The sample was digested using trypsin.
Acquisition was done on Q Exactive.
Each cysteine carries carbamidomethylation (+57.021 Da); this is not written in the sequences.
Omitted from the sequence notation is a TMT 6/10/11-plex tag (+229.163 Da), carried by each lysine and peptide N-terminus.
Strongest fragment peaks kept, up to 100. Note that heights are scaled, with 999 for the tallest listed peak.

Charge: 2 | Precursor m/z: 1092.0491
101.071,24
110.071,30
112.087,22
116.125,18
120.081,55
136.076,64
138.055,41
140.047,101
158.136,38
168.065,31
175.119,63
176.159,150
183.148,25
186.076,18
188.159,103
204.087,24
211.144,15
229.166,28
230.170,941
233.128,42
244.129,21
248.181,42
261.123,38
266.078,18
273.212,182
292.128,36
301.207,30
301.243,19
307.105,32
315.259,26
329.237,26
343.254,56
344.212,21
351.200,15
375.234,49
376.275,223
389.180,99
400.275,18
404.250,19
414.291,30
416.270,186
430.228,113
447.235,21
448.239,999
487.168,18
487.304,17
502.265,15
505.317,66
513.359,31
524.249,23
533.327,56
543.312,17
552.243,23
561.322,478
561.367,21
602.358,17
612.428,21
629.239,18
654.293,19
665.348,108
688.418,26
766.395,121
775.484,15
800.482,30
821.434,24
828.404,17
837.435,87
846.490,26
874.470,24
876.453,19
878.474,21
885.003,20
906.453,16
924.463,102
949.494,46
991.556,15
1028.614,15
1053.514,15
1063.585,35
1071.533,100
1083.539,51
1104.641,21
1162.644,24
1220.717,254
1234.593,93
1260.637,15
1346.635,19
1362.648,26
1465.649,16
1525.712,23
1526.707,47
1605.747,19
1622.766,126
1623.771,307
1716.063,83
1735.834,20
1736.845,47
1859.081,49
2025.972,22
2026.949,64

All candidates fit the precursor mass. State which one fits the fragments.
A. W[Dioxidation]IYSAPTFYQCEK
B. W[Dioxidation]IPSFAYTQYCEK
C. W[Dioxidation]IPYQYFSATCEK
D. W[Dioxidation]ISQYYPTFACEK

C, that is, W[Dioxidation]IPYQYFSATCEK.

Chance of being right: 90%
Ions assigned:
101.071  immonium Q
120.081  immonium F
136.076  immonium Y
183.148  internal-IP-CO
211.144  internal-IP
230.170  whole tag
233.128  internal-PY-CO
261.123  internal-PY
292.128  internal-YQ
376.275  y(1)
389.180  internal-PYQ
448.239  b(1)
487.304  y(2)-H2O
502.265  internal-IPYQ
505.317  y(2)
533.327  a(2)
543.312  b(2)-H2O
552.243  internal-PYQY
561.322  b(2)
665.348  y(3)
766.395  y(4)
821.434  b(4)
837.435  y(5)
906.453  y(6)-H2O
924.463  y(6)
949.494  b(5)
1053.514  y(7)-H2O
1071.533  y(7)
1083.539  prec-NH3²⁺
1234.593  y(8)
1362.648  y(9)
1525.712  y(10)
1605.747  y(11)-NH3
1622.766  y(11)